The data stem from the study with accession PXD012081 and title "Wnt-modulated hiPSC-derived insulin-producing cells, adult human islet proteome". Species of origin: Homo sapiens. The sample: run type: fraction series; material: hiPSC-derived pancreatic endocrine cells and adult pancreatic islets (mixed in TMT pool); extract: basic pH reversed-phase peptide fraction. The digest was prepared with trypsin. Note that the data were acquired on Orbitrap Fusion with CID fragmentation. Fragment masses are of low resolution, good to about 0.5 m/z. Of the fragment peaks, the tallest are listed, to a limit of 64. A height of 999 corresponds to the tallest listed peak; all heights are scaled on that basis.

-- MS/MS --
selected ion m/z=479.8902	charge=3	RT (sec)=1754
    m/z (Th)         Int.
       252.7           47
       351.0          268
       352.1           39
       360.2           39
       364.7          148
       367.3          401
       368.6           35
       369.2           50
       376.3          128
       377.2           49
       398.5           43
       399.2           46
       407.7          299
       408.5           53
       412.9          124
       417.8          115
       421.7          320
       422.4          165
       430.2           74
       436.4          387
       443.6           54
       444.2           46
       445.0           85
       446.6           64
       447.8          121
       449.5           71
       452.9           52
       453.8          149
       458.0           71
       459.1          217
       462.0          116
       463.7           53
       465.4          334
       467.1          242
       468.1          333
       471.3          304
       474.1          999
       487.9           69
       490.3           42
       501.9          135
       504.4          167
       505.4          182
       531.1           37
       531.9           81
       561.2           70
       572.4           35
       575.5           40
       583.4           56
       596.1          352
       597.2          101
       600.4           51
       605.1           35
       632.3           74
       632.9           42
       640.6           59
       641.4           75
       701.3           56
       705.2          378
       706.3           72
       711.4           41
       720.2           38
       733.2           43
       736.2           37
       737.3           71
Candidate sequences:
1. (tmt)-LC(cam)SDHC(cam)FNR (95%)
Formula: C56[13C]4H93N18[15N]O18S2
Mass error: -0.3 ppm
Matched intensity: 45%
Backbone bonds with an ion: 4 of 8
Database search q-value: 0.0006
Protein: Zinc finger MYM-type protein 2 (ZMYM2, Q9UBW7)
Precursor neutral mass: 1436.649 Da
Assignments: {"367.3": "y_5(2+)", "412.9": "b_5-H2O(2+)", "421.7": "b_5(2+)", "436.4": "y_3", "459.1": "y_7-H2O(2+)", "468.1": "y_7(2+)", "474.1": "parent-H2O(3+)", "501.9": "b_6(2+)", "596.1": "y_4", "597.2": "y_4 M+1", "705.2": "b_4", "706.3": "b_4 M+1", "733.2": "y_5"}